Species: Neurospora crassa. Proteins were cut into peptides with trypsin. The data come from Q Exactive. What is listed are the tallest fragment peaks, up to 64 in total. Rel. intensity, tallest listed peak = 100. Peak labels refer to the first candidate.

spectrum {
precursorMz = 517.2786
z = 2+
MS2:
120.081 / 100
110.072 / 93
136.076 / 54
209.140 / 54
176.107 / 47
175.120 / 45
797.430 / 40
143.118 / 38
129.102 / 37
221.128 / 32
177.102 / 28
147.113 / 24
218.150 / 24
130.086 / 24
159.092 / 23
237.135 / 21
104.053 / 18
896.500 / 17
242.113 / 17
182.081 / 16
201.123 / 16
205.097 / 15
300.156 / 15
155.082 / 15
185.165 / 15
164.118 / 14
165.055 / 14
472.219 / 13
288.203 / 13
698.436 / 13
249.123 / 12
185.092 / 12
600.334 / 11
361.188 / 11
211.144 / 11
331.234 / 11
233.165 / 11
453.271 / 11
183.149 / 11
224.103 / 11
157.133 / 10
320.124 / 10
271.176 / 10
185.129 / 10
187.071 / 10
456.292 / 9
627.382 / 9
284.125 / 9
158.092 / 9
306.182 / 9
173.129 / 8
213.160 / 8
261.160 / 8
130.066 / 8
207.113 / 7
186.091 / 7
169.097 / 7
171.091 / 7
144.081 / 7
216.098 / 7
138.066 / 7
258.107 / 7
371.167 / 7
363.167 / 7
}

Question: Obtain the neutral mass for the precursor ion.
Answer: Neutral mass = 2 × (m/z − 1.00728) = 1032.543 Da.

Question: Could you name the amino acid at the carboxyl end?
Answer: Arginine (R).

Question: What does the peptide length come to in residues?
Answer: Number of residues: 8.

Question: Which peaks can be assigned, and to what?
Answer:
y1 175.12
y2 288.20
y6 797.43
y7 896.50
b2 237.14
y1-NH3 158.09
y2-NH3 271.18
a2 209.14
internal TFN 363.17
imm. H 110.07
imm. F 120.08

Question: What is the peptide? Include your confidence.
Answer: HVTFNFLR
Probability correct: 0.90